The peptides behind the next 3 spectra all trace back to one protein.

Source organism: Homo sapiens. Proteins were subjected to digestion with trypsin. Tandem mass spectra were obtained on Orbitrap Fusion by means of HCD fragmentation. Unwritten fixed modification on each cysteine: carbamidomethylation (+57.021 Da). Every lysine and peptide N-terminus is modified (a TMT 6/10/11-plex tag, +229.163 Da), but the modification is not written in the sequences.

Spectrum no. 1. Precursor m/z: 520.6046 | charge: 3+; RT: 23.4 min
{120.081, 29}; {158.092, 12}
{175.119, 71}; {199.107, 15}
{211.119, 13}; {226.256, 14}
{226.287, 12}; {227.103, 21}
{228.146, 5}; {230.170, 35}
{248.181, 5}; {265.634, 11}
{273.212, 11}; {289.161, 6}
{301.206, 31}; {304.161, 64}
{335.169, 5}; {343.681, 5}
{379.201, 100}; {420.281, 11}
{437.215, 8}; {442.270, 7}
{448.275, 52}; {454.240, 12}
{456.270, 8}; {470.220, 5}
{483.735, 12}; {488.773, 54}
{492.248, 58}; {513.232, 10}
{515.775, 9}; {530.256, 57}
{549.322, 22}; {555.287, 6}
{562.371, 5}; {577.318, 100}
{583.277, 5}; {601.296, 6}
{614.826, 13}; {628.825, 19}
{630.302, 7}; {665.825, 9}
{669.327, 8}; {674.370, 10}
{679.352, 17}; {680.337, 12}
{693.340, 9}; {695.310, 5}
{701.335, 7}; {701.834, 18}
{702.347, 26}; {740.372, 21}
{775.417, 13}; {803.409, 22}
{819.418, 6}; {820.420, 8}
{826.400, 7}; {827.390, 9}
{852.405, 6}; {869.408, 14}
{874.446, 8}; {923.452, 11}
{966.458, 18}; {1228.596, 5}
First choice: AFEPEARPEER
P(correct): 99%
Marked peaks:
ion	m/z
y6^2	379.201
b3	577.318
y1	175.119
y2	304.161
y8^2	492.248
y4	530.256
b2	448.275
tag ion	230.170
b1	301.206
Imm-F	120.081
a3	549.322
b5	803.409
y6-NH3	740.372
internal-EP	227.103
b9^2	628.825
y8-NH3	966.458
internal-EP-CO	199.107
y7-NH3	869.408
a5	775.417
internal-PEARPE	680.337
internal-PEAR	454.240
y8-NH3^2	483.735
y1-NH3	158.092
a1	273.212
y4^2	265.634
a2	420.281
b4	674.370
y4-NH3	513.232
b7^2	515.775
b10^2	693.340
y5-NH3	669.327
b6	874.446
y10^2	630.302
y5^2	343.681
internal-AR	228.146
y5-NH3^2	335.169

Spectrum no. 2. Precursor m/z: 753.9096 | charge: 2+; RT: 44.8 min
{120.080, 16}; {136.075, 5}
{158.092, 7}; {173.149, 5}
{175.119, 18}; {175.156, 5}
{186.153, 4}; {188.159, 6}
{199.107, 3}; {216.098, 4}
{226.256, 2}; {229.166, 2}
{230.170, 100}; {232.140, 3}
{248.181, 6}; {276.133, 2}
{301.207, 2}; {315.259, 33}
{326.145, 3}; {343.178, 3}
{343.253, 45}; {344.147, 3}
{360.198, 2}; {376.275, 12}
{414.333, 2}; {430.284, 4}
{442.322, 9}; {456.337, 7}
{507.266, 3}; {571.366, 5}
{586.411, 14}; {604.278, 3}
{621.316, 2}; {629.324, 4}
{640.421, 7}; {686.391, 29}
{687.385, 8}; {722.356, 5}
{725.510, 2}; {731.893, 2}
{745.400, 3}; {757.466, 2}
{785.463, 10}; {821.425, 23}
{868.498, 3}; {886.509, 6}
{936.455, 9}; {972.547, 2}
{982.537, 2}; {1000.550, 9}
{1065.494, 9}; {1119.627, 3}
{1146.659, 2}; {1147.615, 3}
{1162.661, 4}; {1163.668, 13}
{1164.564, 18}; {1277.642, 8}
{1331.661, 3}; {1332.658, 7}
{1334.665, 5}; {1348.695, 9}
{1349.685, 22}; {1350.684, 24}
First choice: LVEDVTNFQGR
P(correct): 99%
Marked peaks:
ion	m/z
tag ion	230.170
b1	343.253
a1	315.259
b4	686.391
y7	821.425
y1	175.119
y10	1164.564
Imm-F	120.080
b5	785.463
b7	1000.550
y9	1065.494
b2	442.322
y8	936.455
y1-NH3	158.092
b6	886.509
b3	571.366
y6	722.356
internal-TN	216.098
b8	1147.615
b6-H2O	868.498
y4	507.266
internal-VED	344.147
y2	232.140
y5-NH3	604.278
a8	1119.627
prec-NH3^2	745.400
b7-H2O	982.537
y5	621.316
internal-FQ	276.133
y3	360.198
a5	757.466

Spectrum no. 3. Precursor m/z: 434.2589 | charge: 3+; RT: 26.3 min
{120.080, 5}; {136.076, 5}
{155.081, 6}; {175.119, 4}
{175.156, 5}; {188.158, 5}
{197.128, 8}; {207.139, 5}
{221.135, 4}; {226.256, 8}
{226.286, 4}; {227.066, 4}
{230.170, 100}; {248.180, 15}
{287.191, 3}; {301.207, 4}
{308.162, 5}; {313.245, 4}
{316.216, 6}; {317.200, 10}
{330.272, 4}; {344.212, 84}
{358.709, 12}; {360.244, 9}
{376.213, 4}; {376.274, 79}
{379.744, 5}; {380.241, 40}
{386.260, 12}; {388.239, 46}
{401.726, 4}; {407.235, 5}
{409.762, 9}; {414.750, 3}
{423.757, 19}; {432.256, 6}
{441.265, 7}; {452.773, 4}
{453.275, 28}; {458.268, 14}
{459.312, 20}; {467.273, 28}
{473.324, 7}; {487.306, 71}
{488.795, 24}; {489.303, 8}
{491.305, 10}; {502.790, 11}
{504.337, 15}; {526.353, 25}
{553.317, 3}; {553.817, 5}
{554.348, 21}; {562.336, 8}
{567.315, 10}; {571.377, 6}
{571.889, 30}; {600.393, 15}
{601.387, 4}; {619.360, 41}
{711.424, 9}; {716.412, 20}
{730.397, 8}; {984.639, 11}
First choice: GGPLQDQK
P(correct): 99%
Marked peaks:
ion	m/z
tag ion	230.170
b2	344.212
y1	376.274
y2-NH3	487.306
y3	619.360
a4	526.353
b4	554.348
y2	504.337
y4-NH3	730.397
b3	441.265
a2	316.216
b1	287.191

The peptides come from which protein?
Rho guanine nucleotide exchange factor 28 (ARHGEF28, Q8N1W1).